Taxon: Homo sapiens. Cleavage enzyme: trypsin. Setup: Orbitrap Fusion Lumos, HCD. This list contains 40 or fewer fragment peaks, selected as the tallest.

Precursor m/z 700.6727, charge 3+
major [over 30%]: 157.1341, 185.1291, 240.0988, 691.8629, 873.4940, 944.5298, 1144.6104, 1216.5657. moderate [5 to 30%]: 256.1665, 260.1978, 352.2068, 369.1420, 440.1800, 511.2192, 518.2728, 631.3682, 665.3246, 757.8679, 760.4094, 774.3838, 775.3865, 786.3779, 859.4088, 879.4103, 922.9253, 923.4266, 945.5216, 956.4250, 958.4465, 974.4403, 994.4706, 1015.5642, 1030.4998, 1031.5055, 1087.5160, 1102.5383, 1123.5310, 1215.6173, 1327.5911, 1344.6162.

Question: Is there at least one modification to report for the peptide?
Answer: Yes. On the peptide: formylation on S13.

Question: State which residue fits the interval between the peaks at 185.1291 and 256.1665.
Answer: Taking the difference yields 71.0374, in agreement with alanine (A), residue mass 71.0371.

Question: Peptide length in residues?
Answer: 20 residues in total.

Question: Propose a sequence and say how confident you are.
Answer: LAASGEGGLQELS[Formyl]GHFENQK - 90%

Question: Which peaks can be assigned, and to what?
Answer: y5 (665.3246), y7 (859.4088), y8 (974.4403), y9 (1087.5160), y10 (1216.5657), y11 (1344.6162), y13^2 (757.8679), y14^2 (786.3779), y16^2 (879.4103), y17^2 (922.9253), y18^2 (958.4465), b2 (185.1291), b3 (256.1665), y8-18 (956.4250), y11-17 (1327.5911), a2 (157.1341), y17^2+i (923.4266)

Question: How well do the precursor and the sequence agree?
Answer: The m/z should be 700.6713 in theory, so the error is +2.1 ppm.

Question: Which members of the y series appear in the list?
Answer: y5, y7, y8, y9, y10, y11, y13, y14, y16, y17 and y18.